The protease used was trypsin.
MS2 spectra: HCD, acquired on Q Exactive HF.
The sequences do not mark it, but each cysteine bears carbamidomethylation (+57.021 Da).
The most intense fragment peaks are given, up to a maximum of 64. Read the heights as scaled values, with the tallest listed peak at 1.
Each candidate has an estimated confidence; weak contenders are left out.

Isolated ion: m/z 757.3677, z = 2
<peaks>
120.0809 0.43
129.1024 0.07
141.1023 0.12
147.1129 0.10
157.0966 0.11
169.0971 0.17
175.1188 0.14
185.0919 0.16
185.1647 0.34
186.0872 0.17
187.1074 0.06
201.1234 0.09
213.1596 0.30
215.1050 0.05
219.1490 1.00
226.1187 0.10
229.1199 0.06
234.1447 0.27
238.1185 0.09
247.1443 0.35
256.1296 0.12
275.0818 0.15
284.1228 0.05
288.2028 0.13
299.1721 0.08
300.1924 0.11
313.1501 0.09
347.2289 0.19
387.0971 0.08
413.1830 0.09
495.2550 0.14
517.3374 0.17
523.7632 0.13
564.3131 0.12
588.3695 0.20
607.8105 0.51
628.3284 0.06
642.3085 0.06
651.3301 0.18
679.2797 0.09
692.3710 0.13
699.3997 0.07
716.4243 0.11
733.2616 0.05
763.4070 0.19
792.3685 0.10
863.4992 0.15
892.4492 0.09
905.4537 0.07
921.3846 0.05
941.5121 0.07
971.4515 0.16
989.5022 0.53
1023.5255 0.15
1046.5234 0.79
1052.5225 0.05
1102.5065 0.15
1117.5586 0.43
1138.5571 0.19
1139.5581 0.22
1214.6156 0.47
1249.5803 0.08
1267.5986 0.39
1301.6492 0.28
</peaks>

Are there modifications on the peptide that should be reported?
No modification to report.

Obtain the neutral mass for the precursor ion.
1512.721 Da [(m/z − 1.00728) × 2].

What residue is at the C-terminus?
K (lysine).

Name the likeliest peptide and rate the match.
FVEDCFQAGIISK
Match confidence: secure, 99%
Next best: none

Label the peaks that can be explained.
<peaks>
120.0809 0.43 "immonium F"
129.1024 0.07 "y1-H2O"
141.1023 0.12 "?"
147.1129 0.10 "y1"
157.0966 0.11 "?"
169.0971 0.17 "?"
175.1188 0.14 "?"
185.0919 0.16 "?"
185.1647 0.34 "?"
186.0872 0.17 "?"
187.1074 0.06 "?"
201.1234 0.09 "?"
213.1596 0.30 "?"
215.1050 0.05 "?"
219.1490 1.00 "a2"
226.1187 0.10 "?"
229.1199 0.06 "?"
234.1447 0.27 "y2"
238.1185 0.09 "?"
247.1443 0.35 "b2"
256.1296 0.12 "?"
275.0818 0.15 "?"
284.1228 0.05 "?"
288.2028 0.13 "?"
299.1721 0.08 "?"
300.1924 0.11 "?"
313.1501 0.09 "?"
347.2289 0.19 "y3"
387.0971 0.08 "?"
413.1830 0.09 "?"
495.2550 0.14 "?"
517.3374 0.17 "y5"
523.7632 0.13 "?"
564.3131 0.12 "?"
588.3695 0.20 "y6"
607.8105 0.51 "?"
628.3284 0.06 "?"
642.3085 0.06 "?"
651.3301 0.18 "?"
679.2797 0.09 "?"
692.3710 0.13 "?"
699.3997 0.07 "y7-NH3"
716.4243 0.11 "y7"
733.2616 0.05 "?"
763.4070 0.19 "?"
792.3685 0.10 "?"
863.4992 0.15 "y8"
892.4492 0.09 "?"
905.4537 0.07 "?"
921.3846 0.05 "?"
941.5121 0.07 "?"
971.4515 0.16 "?"
989.5022 0.53 "?"
1023.5255 0.15 "y9"
1046.5234 0.79 "?"
1052.5225 0.05 "?"
1102.5065 0.15 "?"
1117.5586 0.43 "?"
1138.5571 0.19 "y10"
1139.5581 0.22 "y10 13C"
1214.6156 0.47 "?"
1249.5803 0.08 "y11-H2O"
1267.5986 0.39 "y11"
1301.6492 0.28 "?"
</peaks>
Likely co-fragmented peptide: VLSPAGPEAQFELR, 2+, precursor 757.41. Ions: 175.1188 y1; 213.1596 b2; 288.2028 y2; 300.1924 b3; 564.3131 y4; 692.3710 y5; 763.4070 y6; 892.4492 y7; 989.5022 y8; 1046.5234 y9; 1117.5586 y10; 1214.6156 y11; 1301.6492 y12